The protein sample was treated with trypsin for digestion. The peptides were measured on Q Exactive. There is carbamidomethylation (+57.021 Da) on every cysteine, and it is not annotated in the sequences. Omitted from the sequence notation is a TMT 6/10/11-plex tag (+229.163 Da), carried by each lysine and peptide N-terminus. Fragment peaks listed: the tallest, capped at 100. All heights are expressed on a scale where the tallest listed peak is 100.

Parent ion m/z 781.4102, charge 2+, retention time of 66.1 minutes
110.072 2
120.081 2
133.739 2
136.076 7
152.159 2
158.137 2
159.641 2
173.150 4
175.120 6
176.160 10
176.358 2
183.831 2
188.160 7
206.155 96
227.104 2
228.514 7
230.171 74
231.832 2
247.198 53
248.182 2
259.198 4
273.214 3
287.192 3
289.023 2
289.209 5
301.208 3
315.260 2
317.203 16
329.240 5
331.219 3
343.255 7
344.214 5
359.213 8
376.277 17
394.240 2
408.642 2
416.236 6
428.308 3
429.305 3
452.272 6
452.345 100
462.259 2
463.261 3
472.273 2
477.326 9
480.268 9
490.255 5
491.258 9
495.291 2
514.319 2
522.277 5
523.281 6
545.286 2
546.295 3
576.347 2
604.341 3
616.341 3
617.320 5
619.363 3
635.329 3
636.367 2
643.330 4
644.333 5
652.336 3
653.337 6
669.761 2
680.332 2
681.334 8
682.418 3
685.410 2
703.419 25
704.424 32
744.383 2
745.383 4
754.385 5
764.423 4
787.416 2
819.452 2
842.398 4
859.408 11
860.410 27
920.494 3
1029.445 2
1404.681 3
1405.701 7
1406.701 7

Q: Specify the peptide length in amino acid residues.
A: Peptide length = 9 residues.

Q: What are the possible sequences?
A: SYYTDPETK (0.99)

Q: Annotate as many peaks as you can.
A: 230.171 intact tag, 703.419 y4, 376.277 y1, 317.203 b1, 859.408 b5, 477.326 y2, 480.268 b2, 136.076 imm. Y, 452.272 a2, 289.209 a1, 643.330 b3, 462.259 b2-H2O, 744.383 b4, 685.410 y4-H2O

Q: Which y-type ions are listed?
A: y1, y2 and y4.